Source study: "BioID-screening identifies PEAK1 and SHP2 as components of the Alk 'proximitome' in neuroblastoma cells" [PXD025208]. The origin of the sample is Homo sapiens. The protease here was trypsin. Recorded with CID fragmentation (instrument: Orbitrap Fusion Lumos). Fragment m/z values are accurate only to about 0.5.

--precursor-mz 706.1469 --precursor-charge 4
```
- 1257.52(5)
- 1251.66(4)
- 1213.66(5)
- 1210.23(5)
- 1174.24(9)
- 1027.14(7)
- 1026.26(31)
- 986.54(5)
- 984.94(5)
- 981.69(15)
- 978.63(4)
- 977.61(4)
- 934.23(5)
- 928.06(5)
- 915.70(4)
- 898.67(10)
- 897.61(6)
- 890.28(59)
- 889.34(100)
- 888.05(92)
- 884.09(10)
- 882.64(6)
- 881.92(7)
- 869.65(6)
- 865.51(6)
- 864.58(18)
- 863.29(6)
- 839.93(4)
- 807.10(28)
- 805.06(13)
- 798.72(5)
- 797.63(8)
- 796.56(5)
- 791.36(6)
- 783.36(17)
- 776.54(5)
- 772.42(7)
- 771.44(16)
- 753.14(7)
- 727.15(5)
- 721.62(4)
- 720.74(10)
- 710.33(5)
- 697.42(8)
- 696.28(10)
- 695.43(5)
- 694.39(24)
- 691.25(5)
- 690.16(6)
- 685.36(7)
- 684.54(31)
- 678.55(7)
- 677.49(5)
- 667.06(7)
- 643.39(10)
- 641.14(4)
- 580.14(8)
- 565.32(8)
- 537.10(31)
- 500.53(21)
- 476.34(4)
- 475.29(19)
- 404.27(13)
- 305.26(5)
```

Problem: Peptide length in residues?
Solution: Number of residues: 18.

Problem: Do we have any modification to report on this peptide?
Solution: Yes (a TMTpro tag on the N-terminus, a TMTpro tag on K14 and a TMTpro tag on K18).

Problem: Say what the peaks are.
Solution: 565.32 y2 | 694.39 y3 | 776.54 y8^2+ | 805.06 y9^2+ | 537.10 y9^3+ | 869.65 y10^2+ | 580.14 y10^3+ | 934.23 y11^2+ | 977.61 y12^2+ | 1026.26 y13^2+ | 1174.24 y16^2+ | 783.36 y16^3+ | 807.10 y17^3+ | 404.27 b1 | 475.29 b2 | 643.39 b4 | 771.44 b5 | 1213.66 b9 | 684.54 b11^2+ | 476.34 b2 M+1 | 695.43 y3 M+1 | 772.42 b5 M+1

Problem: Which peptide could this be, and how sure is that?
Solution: (+304.21)-VAPAQPSEEGPGRK(+304.21)DENK(+304.21), 0.99